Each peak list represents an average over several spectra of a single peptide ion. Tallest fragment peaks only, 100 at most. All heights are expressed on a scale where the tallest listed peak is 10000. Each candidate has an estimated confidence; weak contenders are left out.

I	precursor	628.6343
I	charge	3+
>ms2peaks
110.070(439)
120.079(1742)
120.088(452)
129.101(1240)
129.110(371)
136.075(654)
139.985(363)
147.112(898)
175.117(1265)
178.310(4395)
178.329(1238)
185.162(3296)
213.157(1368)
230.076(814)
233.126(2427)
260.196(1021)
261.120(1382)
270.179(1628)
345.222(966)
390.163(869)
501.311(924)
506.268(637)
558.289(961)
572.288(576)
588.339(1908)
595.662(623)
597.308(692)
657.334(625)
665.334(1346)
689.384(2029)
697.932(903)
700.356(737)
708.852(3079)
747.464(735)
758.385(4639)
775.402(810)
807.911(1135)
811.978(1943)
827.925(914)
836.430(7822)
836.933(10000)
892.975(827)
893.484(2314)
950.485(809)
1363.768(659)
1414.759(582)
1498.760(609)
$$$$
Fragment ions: F immonium (120.08), R immonium (129.11), y1 (175.12), b2 (230.08), VGL internal (270.18), y3 (345.22), y5 (501.31), y6 (588.34), y7 (689.38), y16++ (827.93), y8 (836.43), y9 (950.49)
Candidates, best first:
#1 NDGSINFGENFTSGVGLR 90%
Modifications: none | Monoisotopic mass: 1882.8810 Da | Intensity explained: 28% | Source protein: Putative lipopolysaccharide biosynthesis O-acetyl transferase WbbJ (wbbJ, P37750) | Residues: 42-59 | Species: Escherichia coli | Residues whose order the peaks leave open: N1-D2, G3-E9, G14-V15, G16-L17

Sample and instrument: Taxonomy: Escherichia coli. Fragmentation used: HCD.